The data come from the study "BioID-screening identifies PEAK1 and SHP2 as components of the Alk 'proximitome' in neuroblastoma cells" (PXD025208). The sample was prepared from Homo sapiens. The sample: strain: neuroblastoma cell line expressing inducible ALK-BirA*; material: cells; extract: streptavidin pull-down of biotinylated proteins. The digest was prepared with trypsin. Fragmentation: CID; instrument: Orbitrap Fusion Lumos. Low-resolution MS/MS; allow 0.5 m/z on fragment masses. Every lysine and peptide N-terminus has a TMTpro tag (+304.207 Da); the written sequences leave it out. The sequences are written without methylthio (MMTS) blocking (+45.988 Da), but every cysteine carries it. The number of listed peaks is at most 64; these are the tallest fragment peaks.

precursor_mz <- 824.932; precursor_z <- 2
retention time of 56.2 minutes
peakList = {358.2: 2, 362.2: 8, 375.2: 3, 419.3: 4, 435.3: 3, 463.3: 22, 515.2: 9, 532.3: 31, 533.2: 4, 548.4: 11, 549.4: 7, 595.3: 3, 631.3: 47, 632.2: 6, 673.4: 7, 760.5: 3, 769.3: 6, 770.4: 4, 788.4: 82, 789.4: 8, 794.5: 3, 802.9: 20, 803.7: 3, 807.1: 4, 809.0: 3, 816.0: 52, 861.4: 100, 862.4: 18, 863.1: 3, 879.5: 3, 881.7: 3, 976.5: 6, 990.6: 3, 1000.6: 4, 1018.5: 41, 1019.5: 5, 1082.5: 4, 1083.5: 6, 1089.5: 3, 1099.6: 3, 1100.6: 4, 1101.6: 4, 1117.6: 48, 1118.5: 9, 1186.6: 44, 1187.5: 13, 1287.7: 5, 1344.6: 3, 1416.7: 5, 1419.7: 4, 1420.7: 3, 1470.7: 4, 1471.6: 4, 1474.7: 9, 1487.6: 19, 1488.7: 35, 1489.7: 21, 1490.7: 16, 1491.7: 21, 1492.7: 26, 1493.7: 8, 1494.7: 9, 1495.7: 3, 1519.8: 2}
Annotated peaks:
* 631.3 = y5
* 861.4 = y7
* 976.5 = y8
* 1089.5 = y9
* 1186.6 = y10
* 1287.7 = y11
* 362.2 = b1
* 463.3 = b2
* 673.4 = b4
* 788.4 = b5
* 1018.5 = b7
* 1117.6 = b8
* 1474.7 = b11
* 515.2 = y4-NH3
* 1000.6 = b7-H2O
* 1099.6 = b8-H2O
* 990.6 = a7
* 532.3 = y4 or a3
* 816.0 = prec-H2O^2+
* 632.2 = y5 isotope
* 789.4 = b5 isotope
* 862.4 = y7 isotope
* 1019.5 = b7 isotope
* 1118.5 = b8 isotope
* 1187.5 = y10 isotope
Assignment: GTPLDTEVPMER
ID confidence: 99%
Could also be: nothing close
Modified residues: only the fixed ones
Bond coverage: 8 of 11
From protein: Pyruvate carboxylase, mitochondrial (PC, P11498)
Protein's organism: Homo sapiens